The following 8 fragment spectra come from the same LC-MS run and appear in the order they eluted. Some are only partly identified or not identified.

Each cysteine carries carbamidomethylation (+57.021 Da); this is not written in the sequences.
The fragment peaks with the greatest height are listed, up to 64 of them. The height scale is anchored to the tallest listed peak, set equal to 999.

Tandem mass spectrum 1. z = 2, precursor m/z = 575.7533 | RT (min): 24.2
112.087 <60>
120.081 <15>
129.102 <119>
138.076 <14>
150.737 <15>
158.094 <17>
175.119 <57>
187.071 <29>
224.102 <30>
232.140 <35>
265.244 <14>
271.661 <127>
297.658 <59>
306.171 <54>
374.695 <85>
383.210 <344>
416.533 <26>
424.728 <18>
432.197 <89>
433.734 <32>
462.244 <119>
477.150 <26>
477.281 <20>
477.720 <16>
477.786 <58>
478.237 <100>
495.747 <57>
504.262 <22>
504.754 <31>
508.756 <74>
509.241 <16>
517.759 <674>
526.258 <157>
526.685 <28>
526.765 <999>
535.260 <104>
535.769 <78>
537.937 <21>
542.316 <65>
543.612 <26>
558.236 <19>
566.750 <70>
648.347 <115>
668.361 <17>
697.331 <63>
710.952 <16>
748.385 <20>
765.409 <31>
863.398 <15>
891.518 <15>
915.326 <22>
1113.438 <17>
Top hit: EGTPGS(ph)PGRGR (confidence 0.99)
Peak annotations: y1 (175.12) | y2 (232.14) | y5 (542.32) | y5++ (271.66) | y8++ (432.20) | b2 (187.07) | y1-NH3 (158.09) | y6-H3PO4++ (306.17) | y7-H3PO4 (668.36) | y8-H3PO4 (765.41) | y8-H3PO4++ (383.21) | y9-H3PO4++ (433.73) | y10-H3PO4++ (462.24) | prec-H3PO4++ (526.77) | prec-H2O++ (566.75) | imm R-NH3 (112.09)

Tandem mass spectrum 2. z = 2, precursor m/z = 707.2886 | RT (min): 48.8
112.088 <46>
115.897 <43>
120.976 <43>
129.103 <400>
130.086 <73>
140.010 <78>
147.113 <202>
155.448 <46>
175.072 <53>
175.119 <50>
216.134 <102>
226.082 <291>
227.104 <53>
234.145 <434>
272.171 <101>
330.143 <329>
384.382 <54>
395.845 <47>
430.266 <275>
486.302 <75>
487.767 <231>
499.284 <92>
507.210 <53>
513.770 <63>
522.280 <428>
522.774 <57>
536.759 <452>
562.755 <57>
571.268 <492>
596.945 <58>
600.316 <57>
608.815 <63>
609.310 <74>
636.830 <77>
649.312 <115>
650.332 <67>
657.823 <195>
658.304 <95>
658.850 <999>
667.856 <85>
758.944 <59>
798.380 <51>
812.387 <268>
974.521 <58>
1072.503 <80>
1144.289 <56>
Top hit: SSS(ph)PYSKS(ph)PVSK (confidence 0.95)
Peak annotations: y1 (147.11) | y2 (234.15) | y4 (430.27) | y7 (812.39) | y9 (1072.50) | y9++ (536.76) | b2 (175.07) | y1-H2O (129.10) | y1-NH3 (130.09) | y2-H2O (216.13) | y5-H3PO4 (499.28) | y9-H3PO4 (974.52) | y9-H3PO4++ (487.77) | y10-H3PO4++ (571.27) | prec-H3PO4++ (658.30)

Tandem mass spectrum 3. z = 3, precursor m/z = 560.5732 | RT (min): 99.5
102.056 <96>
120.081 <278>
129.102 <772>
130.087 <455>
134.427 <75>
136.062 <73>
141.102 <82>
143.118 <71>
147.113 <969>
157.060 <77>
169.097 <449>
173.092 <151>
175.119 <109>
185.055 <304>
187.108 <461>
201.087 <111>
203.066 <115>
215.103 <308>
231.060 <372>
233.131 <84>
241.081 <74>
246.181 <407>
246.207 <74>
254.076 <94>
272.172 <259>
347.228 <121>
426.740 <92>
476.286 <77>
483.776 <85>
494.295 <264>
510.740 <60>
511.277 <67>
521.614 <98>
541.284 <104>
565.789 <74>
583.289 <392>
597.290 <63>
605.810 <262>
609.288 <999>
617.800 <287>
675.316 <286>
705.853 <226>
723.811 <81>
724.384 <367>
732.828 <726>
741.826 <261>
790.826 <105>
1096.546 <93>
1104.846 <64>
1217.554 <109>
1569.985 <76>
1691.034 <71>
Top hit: VDDSS(ph)EDKTEFTVK (confidence 0.95); alternatively VDDS(ph)SEDKTEFTVK (confidence 0.05)
Peak annotations (first sequence): y1 (147.11) | y2 (246.18) | y3 (347.23) | y4 (494.30) | y6 (724.38) | y7++ (426.74) | y9 (1096.55) | y13++ (790.83) | b2 (215.10) | y1-H2O (129.10) | y1-NH3 (130.09) | y4-H2O (476.29) | y10-H3PO4++ (583.29) | y13-H3PO4++ (741.83) | a2 (187.11) | imm E (102.06) | imm F (120.08)

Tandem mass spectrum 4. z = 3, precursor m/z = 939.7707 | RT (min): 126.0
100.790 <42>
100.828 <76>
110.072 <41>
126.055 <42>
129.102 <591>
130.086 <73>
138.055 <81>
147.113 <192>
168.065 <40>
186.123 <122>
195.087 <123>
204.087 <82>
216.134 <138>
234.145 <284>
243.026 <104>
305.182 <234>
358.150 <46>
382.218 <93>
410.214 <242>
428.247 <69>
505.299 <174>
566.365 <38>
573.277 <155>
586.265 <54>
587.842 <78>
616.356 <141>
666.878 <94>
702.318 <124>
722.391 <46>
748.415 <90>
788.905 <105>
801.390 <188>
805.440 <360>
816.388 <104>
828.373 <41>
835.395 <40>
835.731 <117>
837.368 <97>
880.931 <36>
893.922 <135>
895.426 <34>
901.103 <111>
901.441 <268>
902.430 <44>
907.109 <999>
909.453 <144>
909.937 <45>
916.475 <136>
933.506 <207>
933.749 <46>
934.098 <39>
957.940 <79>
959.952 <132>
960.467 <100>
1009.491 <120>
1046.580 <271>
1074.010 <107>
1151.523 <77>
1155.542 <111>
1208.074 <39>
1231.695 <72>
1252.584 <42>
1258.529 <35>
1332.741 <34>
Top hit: SKGHYEVTGS(ph)DDETGKLQGSGVSLASK (confidence 0.98)
Peak annotations: y1 (147.11) | y2 (234.15) | y3 (305.18) | y5 (505.30) | y8 (748.42) | y9 (805.44) | y10 (933.51) | y11 (1046.58) | y12++ (587.84) | y13 (1231.70) | y13++ (616.36) | y14 (1332.74) | y14++ (666.88) | y16++ (788.91) | b2 (216.13) | b4 (410.21) | b5 (573.28) | b6 (702.32) | b7 (801.39) | b8 (902.43) | y1-H2O (129.10) | y1-NH3 (130.09) | y10-NH3 (916.48) | y15-H2O++ (722.39) | y18-H3PO4++ (880.93) | y19-H3PO4++ (909.45) | y21-H3PO4++ (1009.49) | y22-H3PO4++ (1074.01) | y23-H3PO4++ (1155.54) | y25-H3PO4++ (1252.58) | b12-H3PO4 (1258.53) | b16-H3PO4++ (837.37) | b17-H3PO4++ (893.92) | b18-H3PO4++ (957.94) | b23-H3PO4++ (1151.52) | b24-H3PO4++ (1208.07) | a4 (382.22) | prec-H3PO4+++ (907.11) | prec-NH3+++ (934.10) | int. KG (186.12) | int. GH (195.09) | int. GHY (358.15) | imm H (110.07)

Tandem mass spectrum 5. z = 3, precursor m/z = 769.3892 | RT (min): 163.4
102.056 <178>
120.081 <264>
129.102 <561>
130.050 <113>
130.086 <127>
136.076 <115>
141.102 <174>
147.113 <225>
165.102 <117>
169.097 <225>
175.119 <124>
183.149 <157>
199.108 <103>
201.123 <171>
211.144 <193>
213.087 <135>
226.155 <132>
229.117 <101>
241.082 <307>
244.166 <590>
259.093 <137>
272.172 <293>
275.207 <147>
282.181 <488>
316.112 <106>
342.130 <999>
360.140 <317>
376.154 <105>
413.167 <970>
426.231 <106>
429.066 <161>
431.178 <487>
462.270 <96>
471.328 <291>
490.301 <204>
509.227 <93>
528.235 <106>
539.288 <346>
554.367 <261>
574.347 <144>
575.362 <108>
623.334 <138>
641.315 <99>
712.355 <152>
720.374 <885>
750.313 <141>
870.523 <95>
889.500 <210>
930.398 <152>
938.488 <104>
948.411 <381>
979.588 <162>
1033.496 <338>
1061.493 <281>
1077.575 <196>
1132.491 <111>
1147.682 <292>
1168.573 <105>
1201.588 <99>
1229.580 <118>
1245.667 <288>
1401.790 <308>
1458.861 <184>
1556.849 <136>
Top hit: S(ph)ETAPLAPTIPAPAEKT(ph)PVKK (confidence 0.75); alternatively SET(ph)APLAPTIPAPAEKT(ph)PVKK (confidence 0.10)
Peak annotations (first sequence): y1 (147.11) | y2 (275.21) | y4 (471.33) | y9 (1077.58) | y9++ (539.29) | y11 (1245.67) | y11++ (623.33) | y14 (1556.85) | b7 (750.31) | b9 (948.41) | b10 (1061.49) | b12 (1229.58) | y1-H2O (129.10) | y1-NH3 (130.09) | y5-H3PO4 (554.37) | y9-H3PO4 (979.59) | y9-H3PO4++ (490.30) | y11-H3PO4 (1147.68) | y11-H3PO4++ (574.35) | y14-H3PO4 (1458.86) | y17-H3PO4++ (870.52) | b9-H2O (930.40) | a10 (1033.50) | a12 (1201.59) | int. APL (282.18) | imm E (102.06)

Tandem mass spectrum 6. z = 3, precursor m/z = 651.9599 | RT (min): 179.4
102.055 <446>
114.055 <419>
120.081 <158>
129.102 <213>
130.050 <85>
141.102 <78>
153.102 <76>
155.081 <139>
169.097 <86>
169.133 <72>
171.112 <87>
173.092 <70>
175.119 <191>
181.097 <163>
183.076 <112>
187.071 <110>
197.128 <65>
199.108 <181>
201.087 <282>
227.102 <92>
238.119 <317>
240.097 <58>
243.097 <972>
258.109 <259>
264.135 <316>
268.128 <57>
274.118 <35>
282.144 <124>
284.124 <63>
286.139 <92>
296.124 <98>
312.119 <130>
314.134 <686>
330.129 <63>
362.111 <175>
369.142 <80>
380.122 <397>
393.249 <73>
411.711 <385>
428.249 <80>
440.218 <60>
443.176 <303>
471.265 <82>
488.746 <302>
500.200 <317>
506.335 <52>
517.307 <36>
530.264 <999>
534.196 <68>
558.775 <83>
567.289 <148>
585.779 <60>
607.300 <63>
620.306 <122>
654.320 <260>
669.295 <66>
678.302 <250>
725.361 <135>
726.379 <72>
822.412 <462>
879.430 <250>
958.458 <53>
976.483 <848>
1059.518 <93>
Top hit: (ac)-AEAEGVPTT(ph)PGPASGSTFR (confidence 0.98)
Peak annotations: y1 (175.12) | y5 (567.29) | y6 (654.32) | y7 (725.36) | y8 (822.41) | y8++ (411.71) | y9 (879.43) | y9++ (440.22) | y10 (976.48) | y10++ (488.75) | y13++ (678.30) | b1 (114.06) | b2 (243.10) | b3 (314.13) | b4 (443.18) | b5 (500.20) | y11-H3PO4 (1059.52) | y11-H3PO4++ (530.26) | y13-H2O++ (669.30) | b3-H2O (296.12) | a3 (286.14) | int. PA-CO (141.10) | int. PG (155.08) | int. PA (169.10) | int. VP-CO (169.13) | int. PT-CO (171.11) | int. EA-CO (173.09) | int. PT-H2O (181.10) | int. EA-H2O (183.08) | int. EG (187.07) | int. VP (197.13) | int. PT (199.11) | int. EA (201.09) | int. AEG-H2O (240.10) | int. AEG (258.11) | int. EAE-H2O (312.12) | int. EAE (330.13) | int. PTT(ph)-H2O (362.11) | int. PTT(ph) (380.12) | int. PTT(ph)PG (534.20) | imm E (102.06) | imm F (120.08)

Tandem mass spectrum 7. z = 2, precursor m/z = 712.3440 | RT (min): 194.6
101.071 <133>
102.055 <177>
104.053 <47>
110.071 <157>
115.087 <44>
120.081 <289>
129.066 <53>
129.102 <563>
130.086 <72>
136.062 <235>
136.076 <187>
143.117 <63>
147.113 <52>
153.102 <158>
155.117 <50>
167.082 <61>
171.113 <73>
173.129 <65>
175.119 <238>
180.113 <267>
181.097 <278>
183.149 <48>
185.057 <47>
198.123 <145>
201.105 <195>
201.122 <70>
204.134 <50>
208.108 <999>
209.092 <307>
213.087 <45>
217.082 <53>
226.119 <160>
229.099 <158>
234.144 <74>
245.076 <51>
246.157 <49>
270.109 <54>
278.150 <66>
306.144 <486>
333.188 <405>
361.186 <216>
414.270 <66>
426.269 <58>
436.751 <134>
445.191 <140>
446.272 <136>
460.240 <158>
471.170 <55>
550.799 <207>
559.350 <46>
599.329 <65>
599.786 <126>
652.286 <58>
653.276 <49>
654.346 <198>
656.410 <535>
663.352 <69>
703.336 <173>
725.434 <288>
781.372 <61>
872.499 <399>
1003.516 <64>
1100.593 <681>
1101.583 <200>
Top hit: QPPMFS(ph)PLISAR (confidence 0.99)
Peak annotations: y1 (175.12) | y2 (246.16) | y3 (333.19) | y4 (446.27) | y5 (559.35) | y6 (656.41) | y10++ (599.79) | b2 (226.12) | y7-H3PO4 (725.43) | y8-H3PO4 (872.50) | y8-H3PO4++ (436.75) | y10-H3PO4 (1100.59) | y10-H3PO4++ (550.80) | y11-H3PO4++ (599.33) | b2-H2O (208.11) | b2-NH3 (209.09) | b3-NH3 (306.14) | a1 (101.07) | a2 (198.12) | prec-H3PO4++ (663.35) | prec-H2O++ (703.34) | int. IS-CO (173.13) | int. PM-CO (201.11) | int. IS (201.12) | int. PM (229.10) | imm M (104.05) | imm F (120.08)

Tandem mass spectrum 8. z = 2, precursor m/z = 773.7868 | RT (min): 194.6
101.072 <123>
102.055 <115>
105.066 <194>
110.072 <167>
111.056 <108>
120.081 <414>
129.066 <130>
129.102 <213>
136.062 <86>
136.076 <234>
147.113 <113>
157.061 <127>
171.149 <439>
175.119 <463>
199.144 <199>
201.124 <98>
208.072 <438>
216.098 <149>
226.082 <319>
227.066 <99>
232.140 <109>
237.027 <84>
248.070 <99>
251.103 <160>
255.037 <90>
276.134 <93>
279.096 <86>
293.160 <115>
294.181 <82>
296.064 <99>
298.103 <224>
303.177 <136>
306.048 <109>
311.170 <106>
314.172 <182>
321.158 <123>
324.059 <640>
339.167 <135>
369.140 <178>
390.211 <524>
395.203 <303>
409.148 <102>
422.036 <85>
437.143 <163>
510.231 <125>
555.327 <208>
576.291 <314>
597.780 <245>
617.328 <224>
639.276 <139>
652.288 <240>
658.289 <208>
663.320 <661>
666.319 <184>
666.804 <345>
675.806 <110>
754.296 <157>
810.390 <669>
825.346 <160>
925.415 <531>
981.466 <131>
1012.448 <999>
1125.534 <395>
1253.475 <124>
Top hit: SS(ph)S(ph)LSDFSWSQR (confidence 0.60); alternatively S(ph)SS(ph)LSDFSWSQR (confidence 0.35)
Peak annotations (first sequence): y1 (175.12) | y2 (303.18) | y3 (390.21) | y4 (576.29) | y5 (663.32) | y6 (810.39) | y7 (925.42) | y8 (1012.45) | y9 (1125.53) | b2 (255.04) | b3 (422.04) | y10-H3PO4++ (597.78) | b2-H3PO4 (157.06) | b2-H2O (237.03) | b3-H3PO4 (324.06) | b4-H3PO4 (437.14) | int. LS (201.12) | int. SQ (216.10) | imm Q (101.07) | imm F (120.08)

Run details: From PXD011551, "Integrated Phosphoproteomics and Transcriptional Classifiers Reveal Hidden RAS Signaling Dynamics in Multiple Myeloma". The sample is from Homo sapiens. Phosphoproteomics of human multiple myeloma cell lines to study RAS-related signaling. Here two lines, MM.1S and AMO-1, are profiled in three biological replicates each, label-free. Cells lysed in guanidine HCl, trypsin digested, desalted on C18, phosphopeptides enriched by Fe3+-IMAC; nanoLC 3.5 h gradient on C18, Q Exactive Plus, data-dependent HCD, label-free. For digestion, trypsin was used. How were the spectra acquired? On Q Exactive Plus, using HCD.